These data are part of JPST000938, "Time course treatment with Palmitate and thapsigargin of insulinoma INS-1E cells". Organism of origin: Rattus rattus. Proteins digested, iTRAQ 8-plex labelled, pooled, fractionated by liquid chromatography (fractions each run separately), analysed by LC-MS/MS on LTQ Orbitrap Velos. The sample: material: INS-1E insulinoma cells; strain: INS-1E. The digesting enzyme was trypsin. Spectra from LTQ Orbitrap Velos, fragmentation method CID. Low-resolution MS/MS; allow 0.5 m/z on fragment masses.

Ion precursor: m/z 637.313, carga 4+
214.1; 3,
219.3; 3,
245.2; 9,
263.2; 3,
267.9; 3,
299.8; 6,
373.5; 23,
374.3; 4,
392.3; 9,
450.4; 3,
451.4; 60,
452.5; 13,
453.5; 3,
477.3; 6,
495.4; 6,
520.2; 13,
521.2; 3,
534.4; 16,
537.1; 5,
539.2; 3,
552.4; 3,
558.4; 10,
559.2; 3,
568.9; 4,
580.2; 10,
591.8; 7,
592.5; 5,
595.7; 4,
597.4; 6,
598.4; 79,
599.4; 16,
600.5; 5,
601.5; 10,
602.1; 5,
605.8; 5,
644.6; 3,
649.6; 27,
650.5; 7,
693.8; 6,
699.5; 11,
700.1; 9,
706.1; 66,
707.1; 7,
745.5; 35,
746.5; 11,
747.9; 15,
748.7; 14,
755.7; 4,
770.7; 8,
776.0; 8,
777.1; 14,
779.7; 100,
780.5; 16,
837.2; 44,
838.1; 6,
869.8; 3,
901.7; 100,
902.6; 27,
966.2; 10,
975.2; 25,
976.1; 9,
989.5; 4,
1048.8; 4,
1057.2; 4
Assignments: 451.4 = y1 +K[iTRAQ8plex]; 598.4 = y2 +M[Oxidation]; 299.8 = y2^2+; 745.5 = y3 +F; 373.5 = y3^2+; 989.5 = y5 +DE; 495.4 = y5^2+; 568.9 = y6^2+ +M[Oxidation]; 534.4 = b6^2+; 591.8 = b7^2+ +D; 649.6 = b8^2+ +D; 706.1 = b9^2+ +L; 779.7 = b10^2+ +M[Oxidation]; 837.2 = b11^2+ +D; 901.7 = b12^2+ +E; 975.2 = b13^2+ +F; 1048.8 = b14^2+ +M[Oxidation]; 558.4 = b2-18; 966.2 = b13-18^2+; 392.3 = a1; 452.5 = y1 isotope; 599.4 = y2 isotope; 746.5 = y3 isotope
Match: [iTRAQ8plex]-DRSQLYDDLM[Oxidation]DEFM[Oxidation]K[iTRAQ8plex] (confident, 99%)
Modifications: an iTRAQ 8-plex tag on the N-terminus, oxidation on M10, oxidation on M14 and an iTRAQ 8-plex tag on K15; Intensity explained: 70%; Bond coverage: 9 of 14; Neutral mass: 2545.223 Da